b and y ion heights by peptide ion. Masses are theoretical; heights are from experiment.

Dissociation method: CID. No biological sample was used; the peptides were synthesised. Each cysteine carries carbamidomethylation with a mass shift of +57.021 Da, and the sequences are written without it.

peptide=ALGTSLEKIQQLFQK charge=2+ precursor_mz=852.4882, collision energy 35
242.150 6 b3
275.171 96 y2
343.198 31 b4
422.240 437 y3
430.230 24 b5
457.271 2 b9++
521.301 20 b10++
535.324 409 y4
543.314 83 b6
581.335 27 y9++
585.330 100 b11++
637.877 92 y10++
641.872 127 b12++
663.382 370 y5
672.356 217 b7
681.393 306 y11++
715.406 76 b13++
731.917 306 y12++
760.428 999 y13++
779.435 147 b14++
791.441 673 y6
800.451 228 b8
816.970 213 y14++
904.525 849 y7
913.535 724 b9
1032.620 921 y8
1041.594 528 b10
1161.663 687 y9
1169.652 363 b11
1274.747 301 y10
1282.737 564 b12
1361.779 207 y11
1429.805 554 b13
1462.826 38 y12
1519.848 83 y13
1557.864 171 b14

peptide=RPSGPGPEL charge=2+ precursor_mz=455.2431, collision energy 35
132.102 26 y1
248.137 1 b5++
254.161 296 b2
261.145 5 y2
276.648 13 b6++
325.174 205 b7++
341.193 76 b3
358.197 161 y3
389.696 999 b8++
398.215 124 b4
415.219 54 y4
495.267 27 b5
512.271 100 y5
552.289 318 b6
569.293 76 y6
649.342 11 b7
656.325 112 y7
753.378 2 y8
778.384 386 b8

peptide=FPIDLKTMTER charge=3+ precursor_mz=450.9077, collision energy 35
175.119 277 y1
203.108 19 y3++
245.128 136 b2
304.162 52 y2
319.152 88 y5++
357.713 45 b6++
358.213 97 b3
383.200 58 y6++
405.209 335 y3
408.237 39 b7++
439.742 942 y7++
473.239 385 b4
497.255 236 y8++
524.281 27 b9++
536.250 121 y4
553.797 984 y9++
586.324 230 b5
602.324 999 y10++
637.297 262 y5
714.419 155 b6
765.392 19 y6
815.466 9 b7
878.476 11 y7
946.507 4 b8
993.503 5 y8
1047.554 1 b9

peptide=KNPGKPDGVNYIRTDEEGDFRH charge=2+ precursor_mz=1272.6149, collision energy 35
397.219 5 b4
459.246 502 y3
525.314 35 b5
574.273 10 y4
622.367 5 b6
631.295 112 y5
642.341 1 b12++
720.391 26 b13++
737.394 501 b7
760.337 65 y6
769.355 1 y12++
794.416 6 b8
828.429 1 b15++
889.380 412 y7
892.950 9 b16++
893.484 17 b9
904.422 241 y15++
957.471 2 b17++
961.935 1 y16++
1004.407 19 y8
1007.527 23 b10
1010.461 33 y17++
1043.495 37 b19++
1074.509 84 y18++
1103.020 34 y19++
1105.454 32 y9
1151.546 262 y20++
1170.590 25 b11
1195.080 999 b21++
1208.568 214 y21++
1261.556 2 y10
1283.674 6 b12
1374.640 5 y11
1439.775 22 b13
1537.703 19 y12
1540.823 12 b14
1651.746 8 y13
1655.850 546 b15
1750.814 6 y14
1784.893 101 b16
1807.836 527 y15
1913.935 115 b17
1922.863 1 y16
1970.957 19 b18